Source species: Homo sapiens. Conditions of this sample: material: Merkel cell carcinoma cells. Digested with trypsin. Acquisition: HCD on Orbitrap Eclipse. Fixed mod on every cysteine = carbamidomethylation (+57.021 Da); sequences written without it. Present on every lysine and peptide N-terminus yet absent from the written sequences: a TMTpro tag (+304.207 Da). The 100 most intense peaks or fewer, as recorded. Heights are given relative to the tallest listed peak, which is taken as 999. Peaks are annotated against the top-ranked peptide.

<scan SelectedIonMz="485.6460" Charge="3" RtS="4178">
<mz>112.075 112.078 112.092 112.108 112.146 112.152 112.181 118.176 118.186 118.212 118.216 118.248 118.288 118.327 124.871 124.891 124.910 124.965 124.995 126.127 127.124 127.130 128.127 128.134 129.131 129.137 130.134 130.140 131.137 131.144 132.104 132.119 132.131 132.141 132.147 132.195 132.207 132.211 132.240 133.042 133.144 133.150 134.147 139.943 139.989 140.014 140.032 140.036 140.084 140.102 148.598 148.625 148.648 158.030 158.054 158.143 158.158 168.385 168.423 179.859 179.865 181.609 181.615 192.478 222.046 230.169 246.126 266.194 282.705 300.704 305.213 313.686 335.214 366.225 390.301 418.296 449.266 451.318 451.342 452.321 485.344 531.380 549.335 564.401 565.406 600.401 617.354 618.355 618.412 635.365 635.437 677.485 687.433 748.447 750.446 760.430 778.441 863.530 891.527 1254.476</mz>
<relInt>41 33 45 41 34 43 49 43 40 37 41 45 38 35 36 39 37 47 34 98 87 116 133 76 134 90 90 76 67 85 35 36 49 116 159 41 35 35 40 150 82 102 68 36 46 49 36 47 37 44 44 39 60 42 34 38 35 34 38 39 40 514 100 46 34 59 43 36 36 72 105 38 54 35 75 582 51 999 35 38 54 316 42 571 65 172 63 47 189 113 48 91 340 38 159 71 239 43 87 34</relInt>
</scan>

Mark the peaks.
m/z 126.127: reporter ion
m/z 127.124: reporter ion
m/z 127.130: reporter ion
m/z 128.127: reporter ion
m/z 128.134: reporter ion
m/z 129.131: reporter ion
m/z 129.137: reporter ion
m/z 130.134: reporter ion
m/z 130.140: reporter ion
m/z 131.137: reporter ion
m/z 131.144: reporter ion
m/z 132.141: reporter ion
m/z 132.147: reporter ion
m/z 133.042: imm. C(cam)
m/z 133.144: reporter ion
m/z 133.150: reporter ion
m/z 134.147: reporter ion
m/z 282.705: y2²⁺
m/z 305.213: tag ion
m/z 390.301: a1
m/z 418.296: b1
m/z 451.318: y1
m/z 452.321: y1 isotope
m/z 531.380: b2
m/z 564.401: y2
m/z 565.406: y2 isotope
m/z 600.401: b3-H2O
m/z 618.412: b3
m/z 677.485: y3
m/z 750.446: a4
m/z 760.430: b4-H2O
m/z 778.441: b4
m/z 863.530: a5
m/z 891.527: b5

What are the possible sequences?
LLSCLLK
How sure: high, 98%
Other candidates: -

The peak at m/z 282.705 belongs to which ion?
m/z 282.705 represents y2²⁺, namely the last 2 residues (LK), charge 2+.

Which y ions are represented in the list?
y1, y2 and y3.

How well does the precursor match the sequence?
Error -1.8 ppm vs. calculated m/z 485.6469.

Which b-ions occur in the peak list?
b1, b2, b3, b4 and b5.